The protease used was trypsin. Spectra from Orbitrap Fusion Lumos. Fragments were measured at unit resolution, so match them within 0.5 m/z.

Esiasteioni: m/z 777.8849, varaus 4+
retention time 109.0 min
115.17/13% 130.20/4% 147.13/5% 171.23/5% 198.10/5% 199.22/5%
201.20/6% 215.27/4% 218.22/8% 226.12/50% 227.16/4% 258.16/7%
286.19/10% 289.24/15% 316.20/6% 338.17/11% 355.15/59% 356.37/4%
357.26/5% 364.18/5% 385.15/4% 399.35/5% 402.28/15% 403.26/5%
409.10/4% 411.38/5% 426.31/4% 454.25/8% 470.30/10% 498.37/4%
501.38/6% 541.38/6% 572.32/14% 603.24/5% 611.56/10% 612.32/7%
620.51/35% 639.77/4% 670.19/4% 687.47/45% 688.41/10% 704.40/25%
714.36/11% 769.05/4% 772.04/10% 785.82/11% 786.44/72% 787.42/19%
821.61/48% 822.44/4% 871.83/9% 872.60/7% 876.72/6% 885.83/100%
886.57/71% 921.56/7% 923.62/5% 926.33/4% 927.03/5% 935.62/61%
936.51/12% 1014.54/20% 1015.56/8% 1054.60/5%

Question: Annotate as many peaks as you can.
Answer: 147.13 = y1 +K, 218.22 = y2 +A, 289.24 = y3 +A, 402.28 = y4 +L, 501.38 = y5 +V, 572.32 = y6 +A, 687.47 = y7 +D, 786.44 = y8 +V, 1014.54 = y10 +EV, 620.51 = y12^2 +PQ, 316.20 = b3 +VDT, 923.62 = b8, 1054.60 = b9 +M, 639.77 = b11^2 +HS, 704.40 = b12^2 +E, 785.82 = b13^2 +Y, 821.61 = b14^2 +A, 935.62 = b16^2 +EV, 201.20 = y2-NH3, 885.83 = b15^2 or y9, 403.26 = y4 13C, 688.41 = y7 13C, 787.42 = y8 13C, 1015.56 = y10 13C

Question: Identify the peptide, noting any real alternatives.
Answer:
#1 VDTIEDHIMHSEYAEVPQEVVDAVLAAK, 0.99

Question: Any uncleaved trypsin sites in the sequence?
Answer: It has none.